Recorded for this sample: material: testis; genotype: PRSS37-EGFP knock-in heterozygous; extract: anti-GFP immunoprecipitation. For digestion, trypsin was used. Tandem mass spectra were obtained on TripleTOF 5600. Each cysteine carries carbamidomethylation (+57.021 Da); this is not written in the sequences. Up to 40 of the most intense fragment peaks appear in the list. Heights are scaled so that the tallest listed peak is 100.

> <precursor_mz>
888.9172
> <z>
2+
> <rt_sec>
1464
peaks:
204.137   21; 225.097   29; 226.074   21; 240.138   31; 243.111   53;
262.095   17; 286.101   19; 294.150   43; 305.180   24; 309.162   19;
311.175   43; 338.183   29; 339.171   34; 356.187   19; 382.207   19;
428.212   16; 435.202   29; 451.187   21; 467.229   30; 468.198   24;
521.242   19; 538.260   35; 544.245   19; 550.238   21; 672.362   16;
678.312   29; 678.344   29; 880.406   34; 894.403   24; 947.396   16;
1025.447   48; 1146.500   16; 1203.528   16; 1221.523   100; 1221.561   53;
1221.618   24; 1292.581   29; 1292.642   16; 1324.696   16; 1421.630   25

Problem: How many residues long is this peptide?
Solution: Number of residues: 15.

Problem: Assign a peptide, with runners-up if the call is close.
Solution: QNLEAPVMTDKDCQK (0.99)

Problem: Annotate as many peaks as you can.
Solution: 225.097 [b2-H2O], 243.111 [b2], 338.183 [b3-H2O], 339.171 [b3-NH3], 356.187 [b3], 428.212 [int NLEA], 435.202 [y3], 467.229 [b4-H2O], 538.260 [b5-H2O], 544.245 [int PVMTD], 550.238 [y4], 678.312 [y5], 880.406 [precursor-NH3 2+], 894.403 [y7], 1025.447 [y8], 1203.528 [y10-H2O], 1221.561 [y10], 1292.581 [y11], 1421.630 [y12]

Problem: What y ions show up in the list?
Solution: y3, y4, y5, y7, y8, y10, y11 and y12.

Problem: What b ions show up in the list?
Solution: b2 and b3.